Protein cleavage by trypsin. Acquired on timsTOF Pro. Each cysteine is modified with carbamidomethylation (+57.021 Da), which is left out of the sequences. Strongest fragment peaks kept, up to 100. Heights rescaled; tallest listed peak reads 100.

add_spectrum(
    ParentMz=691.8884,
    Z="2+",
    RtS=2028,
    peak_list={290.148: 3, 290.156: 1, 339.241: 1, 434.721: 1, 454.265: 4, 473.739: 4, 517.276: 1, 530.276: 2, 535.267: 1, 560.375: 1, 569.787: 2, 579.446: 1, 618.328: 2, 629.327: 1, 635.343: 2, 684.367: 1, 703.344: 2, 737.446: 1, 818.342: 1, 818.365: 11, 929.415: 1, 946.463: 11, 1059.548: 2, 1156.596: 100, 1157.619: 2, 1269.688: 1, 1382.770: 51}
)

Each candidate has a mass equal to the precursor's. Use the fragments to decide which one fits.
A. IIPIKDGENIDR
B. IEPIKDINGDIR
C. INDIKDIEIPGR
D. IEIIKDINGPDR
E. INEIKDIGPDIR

Option A, IIPIKDGENIDR.

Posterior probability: 99%
Labelled peaks:
* 290.15 = y2
* 339.24 = internal PIK
* 454.27 = internal PIKD
* 473.74 = y8^2
* 517.28 = y4
* 530.28 = y9^2
* 569.79 = y10-H2O^2
* 635.34 = y11^2
* 703.34 = y6
* 737.45 = b7
* 818.37 = y7
* 946.46 = y8
* 1059.55 = y9
* 1156.60 = y10
* 1269.69 = y11
* 1382.77 = precursor